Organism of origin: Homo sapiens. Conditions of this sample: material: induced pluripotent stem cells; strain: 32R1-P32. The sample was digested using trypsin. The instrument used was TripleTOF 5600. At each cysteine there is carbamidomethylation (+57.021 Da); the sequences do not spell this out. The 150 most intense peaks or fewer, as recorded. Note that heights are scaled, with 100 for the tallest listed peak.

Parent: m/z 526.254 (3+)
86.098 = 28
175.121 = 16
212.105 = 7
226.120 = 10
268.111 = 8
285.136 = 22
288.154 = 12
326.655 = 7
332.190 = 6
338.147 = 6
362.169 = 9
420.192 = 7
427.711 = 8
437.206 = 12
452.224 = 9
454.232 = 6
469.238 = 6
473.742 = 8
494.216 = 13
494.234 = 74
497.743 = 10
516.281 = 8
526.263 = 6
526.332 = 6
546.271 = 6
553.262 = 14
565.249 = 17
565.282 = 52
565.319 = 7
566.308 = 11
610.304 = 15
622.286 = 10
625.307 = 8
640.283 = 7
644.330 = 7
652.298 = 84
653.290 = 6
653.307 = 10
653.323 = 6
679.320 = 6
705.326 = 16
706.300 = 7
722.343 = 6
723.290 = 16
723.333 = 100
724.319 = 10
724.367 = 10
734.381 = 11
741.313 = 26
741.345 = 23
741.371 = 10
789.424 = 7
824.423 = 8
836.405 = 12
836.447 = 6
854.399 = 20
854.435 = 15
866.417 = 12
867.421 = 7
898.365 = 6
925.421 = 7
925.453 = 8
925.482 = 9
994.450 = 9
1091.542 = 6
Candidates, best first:
#1 FHPNGSTLASAGFDR (very strong, 99%)
Intensity explained: 62%; Cleavages seen: 10 of 14; Observed mass: 1575.740 Da
What each peak is: 86.10 (imm(L/I)), 175.12 (y1), 212.11 (internal PN), 285.14 (b2), 326.66 (y6++), 362.17 (y7++), 420.19 (y3-NH3), 427.71 (b8++), 437.21 (y3), 454.23 (b9-H2O++), 469.24 (y9++), 494.23 (y4), 497.74 (b10-H2O++), 553.26 (b5), 565.28 (y5), 622.29 (b6-H2O), 640.28 (b6), 652.30 (y6), 653.31 (y6 isotope), 705.33 (y7-H2O), 723.33 (y7), 724.32 (b7-NH3), 741.35 (b7), 836.41 (b8-H2O), 854.40 (b8), 925.45 (b9)